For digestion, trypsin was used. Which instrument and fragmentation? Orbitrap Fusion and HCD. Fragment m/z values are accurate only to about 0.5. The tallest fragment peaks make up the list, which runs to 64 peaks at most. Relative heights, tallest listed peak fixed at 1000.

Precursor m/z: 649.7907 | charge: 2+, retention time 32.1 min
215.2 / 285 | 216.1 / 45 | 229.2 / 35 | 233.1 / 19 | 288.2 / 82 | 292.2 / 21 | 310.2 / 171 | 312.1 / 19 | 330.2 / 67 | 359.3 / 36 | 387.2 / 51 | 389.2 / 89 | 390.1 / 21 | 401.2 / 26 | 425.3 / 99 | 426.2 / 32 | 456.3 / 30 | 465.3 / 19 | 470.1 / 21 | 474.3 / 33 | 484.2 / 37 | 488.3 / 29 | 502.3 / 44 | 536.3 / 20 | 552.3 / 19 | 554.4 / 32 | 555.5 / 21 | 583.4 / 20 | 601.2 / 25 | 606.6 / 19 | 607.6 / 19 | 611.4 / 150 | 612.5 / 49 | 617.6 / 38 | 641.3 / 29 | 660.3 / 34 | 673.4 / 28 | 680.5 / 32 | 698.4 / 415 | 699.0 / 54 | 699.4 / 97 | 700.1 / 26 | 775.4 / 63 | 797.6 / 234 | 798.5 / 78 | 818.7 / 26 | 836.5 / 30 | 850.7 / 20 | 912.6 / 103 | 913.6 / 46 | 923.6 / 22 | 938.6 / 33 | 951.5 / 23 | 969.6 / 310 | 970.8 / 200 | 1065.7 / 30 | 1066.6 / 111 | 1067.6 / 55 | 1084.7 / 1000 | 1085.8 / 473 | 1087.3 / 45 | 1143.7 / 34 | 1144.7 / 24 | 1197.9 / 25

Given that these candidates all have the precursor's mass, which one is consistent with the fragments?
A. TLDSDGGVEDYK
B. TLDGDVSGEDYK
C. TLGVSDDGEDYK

Which one? B, TLDGDVSGEDYK. In terms of matched b and y ions, the counts are 8 for A, 16 for B and 7 for C.

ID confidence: 0.99
Fragment ions: 215.2 (b(2)), 292.2 (y(2)-H2O), 310.2 (y(2)), 330.2 (b(3)), 359.3 (a(4)), 387.2 (b(4)), 425.3 (y(3)), 426.2 (y(3) isotope), 474.3 (a(5)), 484.2 (b(5)-H2O), 502.3 (b(5)), 536.3 (y(4)-H2O), 554.4 (y(4)), 583.4 (b(6)-H2O), 611.4 (y(5)), 612.5 (y(5) isotope), 680.5 (y(6)-H2O), 698.4 (y(6)), 797.6 (y(7)), 798.5 (y(7) isotope), 912.6 (y(8)), 913.6 (y(8) isotope), 951.5 (y(9)-H2O), 969.6 (y(9)), 970.8 (y(9) isotope), 1066.6 (y(10)-H2O), 1084.7 (y(10)), 1085.8 (y(10) isotope)